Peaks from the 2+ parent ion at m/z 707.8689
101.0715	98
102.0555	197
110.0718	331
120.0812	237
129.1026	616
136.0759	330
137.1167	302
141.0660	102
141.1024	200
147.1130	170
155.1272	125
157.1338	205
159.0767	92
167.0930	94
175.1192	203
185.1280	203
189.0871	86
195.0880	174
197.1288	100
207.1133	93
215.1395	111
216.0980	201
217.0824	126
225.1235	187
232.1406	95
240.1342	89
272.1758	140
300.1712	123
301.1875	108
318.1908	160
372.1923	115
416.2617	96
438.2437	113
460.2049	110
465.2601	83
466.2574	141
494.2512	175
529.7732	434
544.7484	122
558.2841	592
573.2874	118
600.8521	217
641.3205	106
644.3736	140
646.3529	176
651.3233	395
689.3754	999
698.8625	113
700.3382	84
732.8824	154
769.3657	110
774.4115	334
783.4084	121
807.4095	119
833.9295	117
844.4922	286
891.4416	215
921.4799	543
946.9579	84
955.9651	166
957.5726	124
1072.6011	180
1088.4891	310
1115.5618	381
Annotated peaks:
175.1192,y1 +R
232.1406,y2 +G
416.2617,y4 +AL
646.3529,y6 +TE
774.4115,y7 +Q
921.4799,y8 +F
529.7732,y9^2 +H
1115.5618,y10 +G
558.2841,y10^2
651.3233,y11^2 +W
300.1712,b2 +LW
494.2512,b4 +GH
641.3205,b5 +F
272.1758,a2
466.2574,a4
698.8625,parent-18^2
101.0715,immonium Q
102.0555,immonium E
110.0718,immonium H
120.0812,immonium F
Proposed sequence: LWGHFQTEALGR (confident)
PTMs: none
Elemental formula: C65H95N19O17
Calculated monoisotopic mass: 1413.7153 Da
Error: +5.6 ppm
Intensity explained: 38%
Bonds covered: 9 of 11
Protein's organism: Drosophila melanogaster
Order taken from the database: T7-E8, A9-L10

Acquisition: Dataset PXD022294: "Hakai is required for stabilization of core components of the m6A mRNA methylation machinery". The sample was taken from Drosophila melanogaster. Proteins were proteolysed with trypsin. The measurements used Q Exactive Plus as the mass spectrometer and HCD for fragmentation.